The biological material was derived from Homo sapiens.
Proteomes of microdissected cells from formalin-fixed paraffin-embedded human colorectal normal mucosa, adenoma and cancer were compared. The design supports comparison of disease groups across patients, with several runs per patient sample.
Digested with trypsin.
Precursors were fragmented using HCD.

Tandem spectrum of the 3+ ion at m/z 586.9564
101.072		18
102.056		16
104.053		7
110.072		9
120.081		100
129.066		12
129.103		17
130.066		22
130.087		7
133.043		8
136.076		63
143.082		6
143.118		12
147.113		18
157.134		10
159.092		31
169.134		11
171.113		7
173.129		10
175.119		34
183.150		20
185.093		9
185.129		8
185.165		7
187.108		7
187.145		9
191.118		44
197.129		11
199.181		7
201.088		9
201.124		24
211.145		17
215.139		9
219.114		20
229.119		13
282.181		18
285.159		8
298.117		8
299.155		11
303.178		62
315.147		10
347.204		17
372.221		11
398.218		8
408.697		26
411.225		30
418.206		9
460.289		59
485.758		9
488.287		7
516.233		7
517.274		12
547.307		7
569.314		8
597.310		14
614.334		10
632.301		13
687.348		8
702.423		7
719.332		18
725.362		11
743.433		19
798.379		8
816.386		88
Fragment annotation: y_1 +R at 175.119; y_2 +Q at 303.178; y_3 +D at 418.206; y_4 +V at 517.274; y_5 +D at 632.301; y_6 +S at 719.332; y_7 +P at 816.386; y_7++ at 408.697; b_2 +AF at 219.114; y_7-H2O at 798.379; a_2 at 191.118; LA-CO internal at 157.134; PL-CO internal at 183.150; PS internal at 185.093; LA internal at 185.129; AE internal at 201.088; PL internal at 211.145; PLA internal at 282.181; WQ internal at 315.147; PLAE internal at 411.225; PLAEWQ internal at 725.362; immonium Q at 101.072; immonium E at 102.056; immonium F at 120.081; immonium W at 159.092
Proposed sequence: AFPLAEWQPSDVDQR
Confidence in the match: 0.99
Other contenders: none
Elemental formula: C79H115N21O25; Monoisotopic mass: 1757.8373 Da; Precursor mass error: +5.7 ppm; Explained intensity: 55%; Cleavages seen: 8 of 14; From protein: Methyltransferase-like 26 (METTL26, Q96S19); Stretches of unproven order: A1-F2, P3-Q8